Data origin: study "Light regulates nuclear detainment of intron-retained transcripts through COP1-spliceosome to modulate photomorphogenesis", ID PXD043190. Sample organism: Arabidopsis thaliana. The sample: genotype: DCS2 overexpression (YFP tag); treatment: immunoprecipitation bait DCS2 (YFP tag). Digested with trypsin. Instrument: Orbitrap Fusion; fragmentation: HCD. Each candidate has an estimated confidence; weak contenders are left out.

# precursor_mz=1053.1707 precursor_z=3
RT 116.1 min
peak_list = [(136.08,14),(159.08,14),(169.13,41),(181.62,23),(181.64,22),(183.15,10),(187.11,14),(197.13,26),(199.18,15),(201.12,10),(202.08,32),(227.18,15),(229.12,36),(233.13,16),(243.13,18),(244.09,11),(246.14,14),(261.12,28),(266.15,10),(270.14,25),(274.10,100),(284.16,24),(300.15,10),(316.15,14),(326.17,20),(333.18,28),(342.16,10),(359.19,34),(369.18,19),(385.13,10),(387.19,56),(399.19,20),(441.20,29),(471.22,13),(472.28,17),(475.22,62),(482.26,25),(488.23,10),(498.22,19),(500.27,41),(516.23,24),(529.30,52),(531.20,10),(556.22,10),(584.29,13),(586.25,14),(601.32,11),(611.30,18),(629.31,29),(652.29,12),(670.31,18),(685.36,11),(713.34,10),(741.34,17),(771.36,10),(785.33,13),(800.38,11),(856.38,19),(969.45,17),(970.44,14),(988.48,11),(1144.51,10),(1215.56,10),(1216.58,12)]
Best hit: SADLLEPYVDPIDDTQALDQGIGDSPVSNL
ID confidence: probable, 90%
Lower-ranked matches: none found
Modifications: none
Formula: C136H213N33O53
Calculated monoisotopic mass: 3156.4986 Da
Precursor mass error: -2.7 ppm
Explained intensity: 54%
Bond coverage: 8 of 29
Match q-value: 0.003
Observed mass: 3156.490 Da
Peptide ends: one end was not made by the enzyme
Residues whose order the peaks leave open: S1-A2, P7-S25, P26-V27, N29-L30
Identified fragments: b3 (274.10), internal-PYVD (475.22), b4 (387.19), y5 (529.30), b5 (500.27), y2-NH3 (229.12), a4 (359.19), internal-DPID (441.20), b6 (629.31), y3 (333.18), b5-H2O (482.26), internal-SPV (284.16), internal-DSPV (399.19), internal-DPI (326.17), b4-H2O (369.18), b6-H2O (611.30), a5 (472.28), b2 (159.08), y3-NH3 (316.15), y2 (246.14), Y immonium (136.08), internal-PYVDPI (685.36), a6 (601.32), internal-ADL (300.15), internal-SPV-H2O (266.15), y7-H2O (713.34)